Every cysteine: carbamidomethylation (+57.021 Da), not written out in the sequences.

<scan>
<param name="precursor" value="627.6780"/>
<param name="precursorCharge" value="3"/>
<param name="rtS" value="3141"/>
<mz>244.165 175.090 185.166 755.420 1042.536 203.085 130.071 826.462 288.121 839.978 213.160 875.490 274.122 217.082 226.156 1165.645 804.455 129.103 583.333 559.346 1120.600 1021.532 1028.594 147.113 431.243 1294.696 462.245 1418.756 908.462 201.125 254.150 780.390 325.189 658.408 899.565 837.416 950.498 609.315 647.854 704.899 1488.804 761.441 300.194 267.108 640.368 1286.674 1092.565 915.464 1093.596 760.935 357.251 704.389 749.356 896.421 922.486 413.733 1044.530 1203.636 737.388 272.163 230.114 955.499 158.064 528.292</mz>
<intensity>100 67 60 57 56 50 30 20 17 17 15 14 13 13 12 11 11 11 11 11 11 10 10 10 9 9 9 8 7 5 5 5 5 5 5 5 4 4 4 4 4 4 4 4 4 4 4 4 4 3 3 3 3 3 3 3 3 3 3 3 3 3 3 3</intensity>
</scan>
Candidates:
* MAASLIEHEQIVTTLPK (0.99)
Modifications: none | Elemental formula: C83H141N21O26S | Matched intensity: 59% | Cleavages seen: 14 of 16 | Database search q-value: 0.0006 | Taxon: Brucella abortus | Termini: one end was not made by the enzyme | Order taken from the database: Q10-I11
Peak identities: 244.165 (y2), 175.090 (a2), 185.166 (IV-CO internal), 203.085 (b2), 839.978 (y15++), 213.160 (IV internal), 875.490 (y16++), 274.122 (b3), 226.156 (y2-H2O), 1165.645 (y10), 804.455 (y14++), 129.103 (y1-H2O), 583.333 (y10++), 559.346 (y5), 1028.594 (y9), 147.113 (y1), 1294.696 (y11), 201.125 (SL internal), 254.150 (ASL-H2O internal), 658.408 (y6), 899.565 (y8), 647.854 (y11++), 761.441 (y13++ 13C), 267.108 (EH internal), 760.935 (y13++), 357.251 (y3), 704.389 (y12++), 272.163 (ASL internal), 230.114 (AAS internal)

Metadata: Origin (species): Brucella abortus. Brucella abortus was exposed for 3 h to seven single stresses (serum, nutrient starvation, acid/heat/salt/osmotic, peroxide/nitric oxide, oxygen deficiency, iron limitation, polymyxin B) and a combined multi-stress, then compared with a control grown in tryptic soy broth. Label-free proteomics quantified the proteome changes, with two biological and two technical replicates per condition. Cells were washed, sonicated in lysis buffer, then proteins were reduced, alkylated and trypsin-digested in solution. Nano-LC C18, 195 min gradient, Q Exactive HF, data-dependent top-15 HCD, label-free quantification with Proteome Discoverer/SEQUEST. Recorded for this sample: strain: 104-M; material: cells. The protease used was trypsin.